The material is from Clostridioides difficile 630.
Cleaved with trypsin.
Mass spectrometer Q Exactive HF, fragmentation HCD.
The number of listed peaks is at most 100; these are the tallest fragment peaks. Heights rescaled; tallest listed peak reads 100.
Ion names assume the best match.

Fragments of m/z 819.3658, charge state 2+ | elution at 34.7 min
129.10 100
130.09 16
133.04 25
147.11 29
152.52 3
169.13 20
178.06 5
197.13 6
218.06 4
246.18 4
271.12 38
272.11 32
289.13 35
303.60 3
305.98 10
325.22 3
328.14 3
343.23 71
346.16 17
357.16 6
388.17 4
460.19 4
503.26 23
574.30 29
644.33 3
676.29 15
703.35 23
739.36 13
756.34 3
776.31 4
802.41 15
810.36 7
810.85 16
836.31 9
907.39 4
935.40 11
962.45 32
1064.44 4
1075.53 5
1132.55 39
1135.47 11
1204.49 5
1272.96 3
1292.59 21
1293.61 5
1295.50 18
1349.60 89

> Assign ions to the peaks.
129.10 -> y1-H2O, 130.09 -> y1-NH3, 133.04 -> a1, 147.11 -> y1, 169.13 -> internal PV-CO, 197.13 -> internal PV, 218.06 -> internal GC[Carbamidomethyl], 246.18 -> y2, 271.12 -> b2-H2O, 272.11 -> b2-NH3, 289.13 -> b2, 325.22 -> y3-H2O, 328.14 -> b3-H2O, 343.23 -> y3, 346.16 -> b3, 357.16 -> internal C[Carbamidomethyl]PV, 388.17 -> internal GC[Carbamidomethyl]GL, 460.19 -> internal C[Carbamidomethyl]VEA, 503.26 -> y4, 574.30 -> y5, 676.29 -> b6, 703.35 -> y6, 739.36 -> y13++, 802.41 -> y7, 810.36 -> precursor-H2O++, 810.85 -> precursor-NH3++, 907.39 -> a8, 935.40 -> b8, 962.45 -> y8, 1064.44 -> b9, 1075.53 -> y9, 1132.55 -> y10, 1135.47 -> b10, 1292.59 -> y11, 1295.50 -> b11, 1349.60 -> y12

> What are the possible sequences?
- C[Carbamidomethyl]KGC[Carbamidomethyl]GLC[Carbamidomethyl]VEAC[Carbamidomethyl]PVK	0.99

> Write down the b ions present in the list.
b2, b3, b6, b8, b9, b10 and b11.

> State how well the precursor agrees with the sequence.
That is an error of -1.4 ppm, since the calculated m/z is 819.3670.